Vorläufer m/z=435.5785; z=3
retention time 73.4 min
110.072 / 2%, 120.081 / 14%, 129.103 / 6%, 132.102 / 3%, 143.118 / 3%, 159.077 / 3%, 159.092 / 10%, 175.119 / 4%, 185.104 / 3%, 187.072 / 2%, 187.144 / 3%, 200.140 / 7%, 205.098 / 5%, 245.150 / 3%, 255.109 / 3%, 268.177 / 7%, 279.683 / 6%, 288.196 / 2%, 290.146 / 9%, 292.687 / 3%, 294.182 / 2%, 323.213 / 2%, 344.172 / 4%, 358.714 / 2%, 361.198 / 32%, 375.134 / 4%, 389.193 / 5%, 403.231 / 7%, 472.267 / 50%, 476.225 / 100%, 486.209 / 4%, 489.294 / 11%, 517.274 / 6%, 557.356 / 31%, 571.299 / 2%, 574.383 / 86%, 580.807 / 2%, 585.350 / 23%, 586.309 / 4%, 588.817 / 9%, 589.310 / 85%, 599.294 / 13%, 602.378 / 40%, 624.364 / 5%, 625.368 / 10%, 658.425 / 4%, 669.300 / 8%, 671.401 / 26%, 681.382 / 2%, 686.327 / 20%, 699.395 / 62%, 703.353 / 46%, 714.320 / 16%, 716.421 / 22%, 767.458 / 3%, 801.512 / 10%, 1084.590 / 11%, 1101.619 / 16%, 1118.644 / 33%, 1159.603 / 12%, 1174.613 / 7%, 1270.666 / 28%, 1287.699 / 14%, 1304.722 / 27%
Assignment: KRFGLNIDRW, probability 99%
Mods: none
Calculated mass: 1303.7149 Da
Precursor error: -1.0 ppm
Explained intensity: 67%
Bonds covered: 7 of 9
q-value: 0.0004
Protein: NADH dehydrogenase [ubiquinone] iron-sulfur protein 5 (NDUFS5, O43920)
Protein positions: 8-17
Observed mass: 1303.714 Da
Fragment ions:
110.072 / 2% = ?, 120.081 / 14% = imm. F, 129.103 / 6% = ?, 132.102 / 3% = ?, 143.118 / 3% = ?, 159.077 / 3% = ?, 159.092 / 10% = imm. W, 175.119 / 4% = ?, 185.104 / 3% = ?, 187.072 / 2% = ?, 187.144 / 3% = ?, 200.140 / 7% = ?, 205.098 / 5% = y1, 245.150 / 3% = b4(2+), 255.109 / 3% = ?, 268.177 / 7% = b2-NH3, 279.683 / 6% = ?, 288.196 / 2% = ?, 290.146 / 9% = ?, 292.687 / 3% = b5-H2O(2+), 294.182 / 2% = ?, 323.213 / 2% = ?, 344.172 / 4% = y2-NH3, 358.714 / 2% = b6(2+), 361.198 / 32% = y2, 375.134 / 4% = ?, 389.193 / 5% = ?, 403.231 / 7% = ?, 472.267 / 50% = b4-NH3, 476.225 / 100% = y3, 486.209 / 4% = ?, 489.294 / 11% = b4, 517.274 / 6% = ?, 557.356 / 31% = ?, 571.299 / 2% = y4-H2O, 574.383 / 86% = a5, 580.807 / 2% = ?, 585.350 / 23% = b5-NH3, 586.309 / 4% = ?, 588.817 / 9% = y9(2+), 589.310 / 85% = y4, 599.294 / 13% = ?, 602.378 / 40% = b5, 624.364 / 5% = ?, 625.368 / 10% = ?, 658.425 / 4% = ?, 669.300 / 8% = ?, 671.401 / 26% = ?, 681.382 / 2% = ?, 686.327 / 20% = y5-NH3, 699.395 / 62% = b6-NH3, 703.353 / 46% = y5, 714.320 / 16% = ?, 716.421 / 22% = b6, 767.458 / 3% = ?, 801.512 / 10% = ?, 1084.590 / 11% = ?, 1101.619 / 16% = ?, 1118.644 / 33% = ?, 1159.603 / 12% = y9-NH3, 1174.613 / 7% = ?, 1270.666 / 28% = ?, 1287.699 / 14% = ?, 1304.722 / 27% = prec

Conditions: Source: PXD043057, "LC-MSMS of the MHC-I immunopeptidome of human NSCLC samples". The sample under study is from Homo sapiens. No protease digestion was performed before the peptides were measured. Analysis was carried out on orbitrap.